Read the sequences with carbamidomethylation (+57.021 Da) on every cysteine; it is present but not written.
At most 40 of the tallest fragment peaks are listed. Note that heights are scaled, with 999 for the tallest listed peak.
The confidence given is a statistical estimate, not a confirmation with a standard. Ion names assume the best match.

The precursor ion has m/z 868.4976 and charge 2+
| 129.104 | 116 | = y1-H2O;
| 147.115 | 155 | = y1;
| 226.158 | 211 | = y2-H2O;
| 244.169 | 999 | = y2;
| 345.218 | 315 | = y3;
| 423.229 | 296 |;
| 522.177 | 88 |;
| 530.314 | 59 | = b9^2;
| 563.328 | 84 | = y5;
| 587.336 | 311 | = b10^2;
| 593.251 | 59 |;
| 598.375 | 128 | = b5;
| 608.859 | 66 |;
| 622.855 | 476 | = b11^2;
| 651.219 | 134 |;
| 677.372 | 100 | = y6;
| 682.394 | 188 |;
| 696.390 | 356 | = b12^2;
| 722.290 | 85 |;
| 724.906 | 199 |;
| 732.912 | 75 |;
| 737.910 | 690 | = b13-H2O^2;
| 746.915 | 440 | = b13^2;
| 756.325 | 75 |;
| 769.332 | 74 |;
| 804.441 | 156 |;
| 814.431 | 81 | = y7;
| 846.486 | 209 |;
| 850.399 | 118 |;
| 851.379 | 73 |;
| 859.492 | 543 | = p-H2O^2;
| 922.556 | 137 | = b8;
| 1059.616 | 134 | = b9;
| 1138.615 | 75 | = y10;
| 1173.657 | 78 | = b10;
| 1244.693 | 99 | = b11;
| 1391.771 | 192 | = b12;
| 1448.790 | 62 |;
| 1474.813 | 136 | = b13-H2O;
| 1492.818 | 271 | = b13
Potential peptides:
1. ITINRPQVHNAFTPK | 0.99
Monoisotopic mass: 1734.9529 Da | Source protein: 1,4-dihydroxy-2-naphthoyl-CoA synthase (menB, A0A2R8A3L4) | Residues: 25-39 | Organism: Carnobacterium divergens | Stretches of unproven order: I1-R5, P6-V8

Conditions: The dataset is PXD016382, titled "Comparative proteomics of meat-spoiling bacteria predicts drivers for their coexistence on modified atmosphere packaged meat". Sample details: material: bacterial cells; medium: meat simulation medium; time: exponential growth phase. Digested with trypsin. These are HCD spectra acquired on Q Exactive HF-X.